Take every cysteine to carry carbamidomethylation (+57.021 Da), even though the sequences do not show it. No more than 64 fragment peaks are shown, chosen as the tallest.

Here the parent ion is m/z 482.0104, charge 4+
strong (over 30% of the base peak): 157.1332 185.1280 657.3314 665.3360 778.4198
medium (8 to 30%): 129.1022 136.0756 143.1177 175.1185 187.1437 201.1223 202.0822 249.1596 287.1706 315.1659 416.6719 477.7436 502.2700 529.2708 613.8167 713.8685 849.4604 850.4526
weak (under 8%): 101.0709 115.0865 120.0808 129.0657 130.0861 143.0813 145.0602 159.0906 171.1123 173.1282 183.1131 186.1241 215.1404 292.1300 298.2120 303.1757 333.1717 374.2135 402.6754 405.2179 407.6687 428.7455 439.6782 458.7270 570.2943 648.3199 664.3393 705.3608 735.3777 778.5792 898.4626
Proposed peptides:
- ALSGGLISSGKPGRDPEAGR (0.90)
Molecular formula: C80H137N27O28 | Monoisotopic mass: 1924.0126 Da | Mass error: -0.1 ppm | Share of listed intensity explained: 56% | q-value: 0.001 | Precursor neutral mass: 1924.012 Da | Residues whose order the peaks leave open: A1-L2, S3-L6, G10-K11, P12-D15, P16-E17, A18-G19
Peak annotations:
ion	m/z
y1	175.1185
y3	303.1757
y5	529.2708
y9^2+	477.7436
y11^2+	570.2943
y12^2+	613.8167
y13^2+	657.3314
y14^2+	713.8685
b2	185.1280
y13-H2O^2+	648.3199
y14-NH3^2+	705.3608
a2	157.1332
int AG-CO	101.0709
int AG	129.0657
int GL-CO	143.1177
int SG	145.0602
int GL	171.1123
int LS-CO	173.1282
int LS-H2O	183.1131
int GK	186.1241
int LS	201.1223
int SGG	202.0822
int LSGG	315.1659

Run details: Recorded for this sample: organism: Mycobacterium smegmatis; material: cell lysate immunoprecipitate; treatment: anti-FLAG pull-down; time: 12 h growth. Digest: trypsin. Which instrument and fragmentation? orbitrap and HCD.